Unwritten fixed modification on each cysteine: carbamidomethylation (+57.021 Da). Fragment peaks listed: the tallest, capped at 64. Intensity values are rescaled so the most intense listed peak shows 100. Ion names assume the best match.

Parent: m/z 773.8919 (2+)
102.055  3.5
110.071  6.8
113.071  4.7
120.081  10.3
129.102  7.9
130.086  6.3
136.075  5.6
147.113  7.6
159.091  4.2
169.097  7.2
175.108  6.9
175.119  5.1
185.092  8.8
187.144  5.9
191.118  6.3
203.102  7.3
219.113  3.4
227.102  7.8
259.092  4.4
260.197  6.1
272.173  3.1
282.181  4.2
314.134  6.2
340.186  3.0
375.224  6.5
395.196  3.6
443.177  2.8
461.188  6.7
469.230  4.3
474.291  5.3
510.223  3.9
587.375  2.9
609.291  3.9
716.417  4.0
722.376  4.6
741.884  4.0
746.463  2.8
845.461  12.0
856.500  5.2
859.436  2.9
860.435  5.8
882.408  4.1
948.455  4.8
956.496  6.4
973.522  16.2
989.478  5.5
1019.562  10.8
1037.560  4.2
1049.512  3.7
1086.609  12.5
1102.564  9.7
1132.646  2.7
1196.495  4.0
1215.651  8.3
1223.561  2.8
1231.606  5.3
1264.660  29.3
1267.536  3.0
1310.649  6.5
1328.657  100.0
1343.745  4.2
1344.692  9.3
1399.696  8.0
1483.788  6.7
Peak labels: 147.11: y1, 260.20: y2, 375.22: y3, 474.29: y4, 587.38: y5, 716.42: y6, 845.46: y7, 973.52: y8, 1086.61: y9, 1215.65: y10, 1344.69: y11, 203.10: b2, 461.19: b4, 129.10: y1-H2O, 130.09: y1-NH3, 956.50: y8-NH3, 185.09: b2-H2O, 314.13: b3-H2O, 443.18: b4-H2O, 175.11: a2, 102.06: imm E
Peptide call: TTEELQEEIVDLK, strong
PTMs: none; Elemental formula: C66H111N15O27; Mass error: -5.3 ppm; Matched intensity: 31%; Cleavages seen: 11 of 12; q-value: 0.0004; Observed mass: 1545.769 Da

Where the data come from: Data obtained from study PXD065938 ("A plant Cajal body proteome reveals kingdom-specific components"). The sample is from Nicotiana benthamiana. Sample conditions: material: leaf nuclear fractions and isolated Cajal bodies; extract: fluorescence-activated sorted nuclei and particles, crosslink reversed; method: label-free, Orbitrap Exploris 480, top20 HCD; pooled peak list. The enzyme used for digestion was trypsin. The peak lists were processed by MaxQuant, which moves fragments of known charge to their 1+ m/z.